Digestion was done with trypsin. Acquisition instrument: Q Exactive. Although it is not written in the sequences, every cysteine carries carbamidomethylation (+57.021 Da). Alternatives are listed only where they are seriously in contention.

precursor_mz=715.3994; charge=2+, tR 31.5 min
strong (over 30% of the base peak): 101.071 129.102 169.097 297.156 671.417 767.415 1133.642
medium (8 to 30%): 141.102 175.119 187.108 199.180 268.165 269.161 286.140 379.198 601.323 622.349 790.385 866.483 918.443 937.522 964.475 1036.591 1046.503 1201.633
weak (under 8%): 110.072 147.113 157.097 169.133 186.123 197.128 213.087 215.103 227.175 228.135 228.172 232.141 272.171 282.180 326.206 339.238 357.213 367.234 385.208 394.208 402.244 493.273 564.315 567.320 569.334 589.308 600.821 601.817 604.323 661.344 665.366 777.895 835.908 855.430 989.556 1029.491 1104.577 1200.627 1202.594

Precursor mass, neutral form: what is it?
Subtract 1.00728 from the m/z and multiply the result by 2: 1428.784 Da.

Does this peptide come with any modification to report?
No modification to report.

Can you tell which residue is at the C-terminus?
Arginine, symbol R.

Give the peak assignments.
175.119 y1+ +R
272.171 y2+ +P
767.415 y7+
866.483 y8+ +V
937.522 y9+ +A
1036.591 y10+ +V
1133.642 y11+ +P
567.320 y11++
169.097 b2+ +PA
297.156 b3+ +Q
394.208 b4+ +P
493.273 b5+ +V
564.315 b6+ +A
141.102 a2+
269.161 a3+
169.133 PV-CO internal
197.128 PV internal
268.165 PVA internal
367.234 PVAV internal
101.071 imm Q

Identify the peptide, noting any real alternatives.
PAQPVAVPQQAAPR 0.99

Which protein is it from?
RDD domain-containing protein (MXAN_1131, Q1DD82), residues 189 to 202.

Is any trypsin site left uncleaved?
There are none.

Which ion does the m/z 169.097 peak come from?
The signal at m/z 169.097 is annotated b2+: the first 2 residues (PA), charge 1+.

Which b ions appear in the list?
b2, b3, b4, b5 and b6.